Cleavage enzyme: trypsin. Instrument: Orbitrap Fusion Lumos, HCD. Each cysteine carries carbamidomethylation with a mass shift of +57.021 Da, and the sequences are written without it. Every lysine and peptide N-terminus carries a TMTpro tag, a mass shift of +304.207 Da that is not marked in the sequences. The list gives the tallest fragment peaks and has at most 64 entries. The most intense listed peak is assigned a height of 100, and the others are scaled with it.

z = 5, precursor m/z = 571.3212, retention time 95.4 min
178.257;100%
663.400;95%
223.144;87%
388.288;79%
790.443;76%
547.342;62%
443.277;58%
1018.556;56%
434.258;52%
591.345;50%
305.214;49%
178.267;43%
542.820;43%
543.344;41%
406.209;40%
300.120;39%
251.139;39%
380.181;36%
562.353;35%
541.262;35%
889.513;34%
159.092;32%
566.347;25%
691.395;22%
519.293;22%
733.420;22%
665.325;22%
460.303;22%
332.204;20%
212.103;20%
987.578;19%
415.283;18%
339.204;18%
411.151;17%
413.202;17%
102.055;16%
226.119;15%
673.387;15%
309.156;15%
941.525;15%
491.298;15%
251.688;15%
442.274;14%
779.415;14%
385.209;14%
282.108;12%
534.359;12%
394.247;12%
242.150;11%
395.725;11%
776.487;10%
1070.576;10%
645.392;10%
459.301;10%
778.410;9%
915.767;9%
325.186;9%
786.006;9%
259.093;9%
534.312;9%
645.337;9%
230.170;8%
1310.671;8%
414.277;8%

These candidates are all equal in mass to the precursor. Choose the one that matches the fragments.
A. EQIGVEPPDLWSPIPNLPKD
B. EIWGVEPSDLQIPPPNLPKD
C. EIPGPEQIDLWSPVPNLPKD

Answer: B (EIWGVEPSDLQIPPPNLPKD). Matched b and y ions per candidate: 6 for A, 13 for B and 7 for C.

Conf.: high, 99%
Fragment assignments:
663.40	y3
790.44	b4
547.34	b2
1018.56	b6
434.26	b1
591.35	y8^2
305.21	tag ion
542.82	y7^2
406.21	internal PPPN
300.12	internal PSD
541.26	internal PSDLQ
889.51	b5
159.09	imm(W)
566.35	y2
519.29	internal PPPNL
733.42	b3
332.20	y3^2
987.58	y6
339.20	internal QIP
413.20	internal VEPS
102.06	imm(E)
309.16	internal PPN
282.11	internal PSD-H2O
776.49	y4
645.39	y3-H2O
325.19	internal PNL
534.31	y7-NH3^2